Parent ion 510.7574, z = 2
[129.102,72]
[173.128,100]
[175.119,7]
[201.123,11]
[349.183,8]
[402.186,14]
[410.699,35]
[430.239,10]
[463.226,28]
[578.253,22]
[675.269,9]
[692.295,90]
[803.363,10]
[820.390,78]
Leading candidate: TVKNDNSSR
Confidence in the match: near certain
Could also be: none
PTMs: none
Molecular formula: C39H69N15O17
Backbone bonds with an ion: 6 of 8
Neutral mass: 1019.500 Da
Order not shown by the fragments: T1-V2
Peak assignments: 175.119 is y1; 349.183 is y3; 463.226 is y4; 578.253 is y5; 692.295 is y6; 820.390 is y7; 410.699 is y7^2; 201.123 is b2; 675.269 is y6-NH3; 803.363 is y7-NH3; 402.186 is y7-NH3^2; 173.128 is a2

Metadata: Organism of origin: Homo sapiens. Experimental condition: clinical group: histologically normal; time: adult; material: gallbladder; extract: basic reversed-phase peptide fractionation; method: basic reversed-phase fractionation, LTQ Orbitrap Elite; fraction: 08. The protein sample was treated with trypsin for digestion. Fragmentation technique: HCD.